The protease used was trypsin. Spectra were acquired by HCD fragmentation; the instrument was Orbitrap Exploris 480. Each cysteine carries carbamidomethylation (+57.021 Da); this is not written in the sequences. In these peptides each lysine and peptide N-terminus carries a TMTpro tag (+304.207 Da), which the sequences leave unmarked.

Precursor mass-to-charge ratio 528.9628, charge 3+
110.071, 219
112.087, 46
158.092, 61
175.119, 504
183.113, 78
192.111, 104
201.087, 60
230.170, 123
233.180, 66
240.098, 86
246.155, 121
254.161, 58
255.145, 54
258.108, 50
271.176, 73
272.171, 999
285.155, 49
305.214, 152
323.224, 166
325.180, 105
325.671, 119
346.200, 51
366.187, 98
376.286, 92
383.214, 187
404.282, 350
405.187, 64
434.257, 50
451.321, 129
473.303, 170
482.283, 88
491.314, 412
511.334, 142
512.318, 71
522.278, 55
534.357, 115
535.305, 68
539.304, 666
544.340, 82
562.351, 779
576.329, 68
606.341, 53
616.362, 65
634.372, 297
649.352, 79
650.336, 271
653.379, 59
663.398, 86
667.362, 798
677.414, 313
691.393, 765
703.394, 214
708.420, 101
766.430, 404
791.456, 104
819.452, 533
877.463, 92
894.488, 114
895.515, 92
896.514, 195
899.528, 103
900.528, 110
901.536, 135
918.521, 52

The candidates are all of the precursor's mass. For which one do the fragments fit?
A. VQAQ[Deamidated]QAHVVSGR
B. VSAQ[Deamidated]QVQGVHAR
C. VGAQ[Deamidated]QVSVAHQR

Answer: B, VSAQ[Deamidated]QVQGVHAR.

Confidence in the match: almost certain
Ion assignments: 175.12 = y1, 246.16 = y2, 383.21 = y3, 192.11 = y3^2+, 482.28 = y4, 539.30 = y5, 667.36 = y6, 766.43 = y7, 894.49 = y8, 404.28 = b1, 491.31 = b2, 562.35 = b3, 691.39 = b4, 819.45 = b5, 918.52 = b6, 158.09 = y1-17, 366.19 = y3-17, 522.28 = y5-17, 650.34 = y6-17, 325.67 = y6-17^2+, 877.46 = y8-17, 473.30 = b2-18, 544.34 = b3-18, 376.29 = a1, 534.36 = a3, 663.40 = a4, 791.46 = a5, 201.09 = int. AQ[Deamidated], 258.11 = int. Q[Deamidated]Q, 285.16 = int. VQG, 110.07 = imm H, 112.09 = imm R-17, 305.21 = cleaved tag